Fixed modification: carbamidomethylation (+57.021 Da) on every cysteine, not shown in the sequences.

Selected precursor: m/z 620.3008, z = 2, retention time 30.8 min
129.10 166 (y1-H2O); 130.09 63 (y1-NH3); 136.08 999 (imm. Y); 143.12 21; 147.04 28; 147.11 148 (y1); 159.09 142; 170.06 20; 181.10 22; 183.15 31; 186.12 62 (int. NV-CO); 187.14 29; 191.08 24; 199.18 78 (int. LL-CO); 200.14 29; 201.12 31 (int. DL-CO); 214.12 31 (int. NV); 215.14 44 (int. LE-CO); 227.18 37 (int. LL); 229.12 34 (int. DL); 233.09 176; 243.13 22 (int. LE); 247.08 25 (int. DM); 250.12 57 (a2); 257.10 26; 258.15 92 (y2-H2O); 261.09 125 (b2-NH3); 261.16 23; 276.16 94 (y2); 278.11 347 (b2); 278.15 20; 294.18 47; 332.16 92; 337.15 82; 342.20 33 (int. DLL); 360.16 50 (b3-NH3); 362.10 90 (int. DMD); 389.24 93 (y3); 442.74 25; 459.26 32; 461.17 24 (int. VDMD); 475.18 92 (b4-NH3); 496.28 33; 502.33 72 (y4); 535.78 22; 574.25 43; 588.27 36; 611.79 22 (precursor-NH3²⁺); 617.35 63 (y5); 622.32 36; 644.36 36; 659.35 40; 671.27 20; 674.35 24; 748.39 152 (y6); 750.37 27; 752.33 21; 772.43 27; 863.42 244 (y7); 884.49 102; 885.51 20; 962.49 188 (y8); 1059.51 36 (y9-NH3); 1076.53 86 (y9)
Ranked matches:
  YNVDMDLLEK	almost certain, 99%
Monoisotopic mass: 1238.5853 Da; Precursor error: +1.4 ppm; Share of listed intensity explained: 73%; Order taken from the database: none

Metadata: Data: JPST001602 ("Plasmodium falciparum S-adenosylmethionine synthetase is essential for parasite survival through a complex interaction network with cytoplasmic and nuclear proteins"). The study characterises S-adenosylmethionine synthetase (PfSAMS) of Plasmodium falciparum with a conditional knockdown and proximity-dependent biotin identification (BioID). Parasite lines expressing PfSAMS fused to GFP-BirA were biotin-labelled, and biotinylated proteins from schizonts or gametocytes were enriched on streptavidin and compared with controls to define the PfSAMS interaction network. Conditions of this sample: organism: Plasmodium falciparum; strain: NF54; extract: streptavidin pull-down of biotinylated proteins; method: nanoLC-MS/MS Orbitrap Exploris 480 DDA positive mode. The protease used was trypsin. Fragmentation mode: HCD.